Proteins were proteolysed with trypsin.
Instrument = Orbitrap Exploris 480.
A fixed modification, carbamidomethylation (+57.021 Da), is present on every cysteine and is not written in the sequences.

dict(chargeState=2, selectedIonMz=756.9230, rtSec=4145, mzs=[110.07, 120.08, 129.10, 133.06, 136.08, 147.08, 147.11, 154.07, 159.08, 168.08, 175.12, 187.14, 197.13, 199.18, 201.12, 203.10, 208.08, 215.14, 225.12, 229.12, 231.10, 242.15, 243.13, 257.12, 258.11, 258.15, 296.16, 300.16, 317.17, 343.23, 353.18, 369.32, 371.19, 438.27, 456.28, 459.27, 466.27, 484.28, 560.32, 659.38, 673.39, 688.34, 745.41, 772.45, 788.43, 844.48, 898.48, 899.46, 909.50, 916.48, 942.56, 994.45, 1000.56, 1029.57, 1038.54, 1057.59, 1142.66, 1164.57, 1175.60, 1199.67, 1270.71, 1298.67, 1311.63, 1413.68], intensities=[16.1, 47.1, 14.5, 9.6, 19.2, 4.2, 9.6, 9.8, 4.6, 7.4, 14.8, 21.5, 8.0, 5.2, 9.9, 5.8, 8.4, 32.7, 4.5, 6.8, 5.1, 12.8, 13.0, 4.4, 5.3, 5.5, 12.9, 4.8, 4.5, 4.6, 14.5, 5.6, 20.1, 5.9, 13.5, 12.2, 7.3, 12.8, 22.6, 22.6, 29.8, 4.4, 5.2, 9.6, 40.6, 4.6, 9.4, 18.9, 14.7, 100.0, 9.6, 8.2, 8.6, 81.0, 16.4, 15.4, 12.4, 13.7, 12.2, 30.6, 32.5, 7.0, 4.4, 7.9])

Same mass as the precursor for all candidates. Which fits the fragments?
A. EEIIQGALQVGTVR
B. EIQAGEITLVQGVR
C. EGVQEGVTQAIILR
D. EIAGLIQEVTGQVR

Selected: D, EIAGLIQEVTGQVR.

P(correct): 0.99
Peaks accounted for:
internal-TG 159.08
y1 175.12
internal-VT 201.12
a2 215.14
b2-H2O 225.12
internal-EV 229.12
internal-IQ 242.15
b2 243.13
internal-QE 258.11
internal-VTG 258.15
b3-H2O 296.16
b4-H2O 353.18
b4 371.19
a5 456.28
y4 459.27
b5-H2O 466.27
b5 484.28
y5 560.32
y6 659.38
y7 788.43
y8-H2O 898.48
y8-NH3 899.46
y8 916.48
y9 1029.57
y10 1142.66
y11 1199.67
y12 1270.71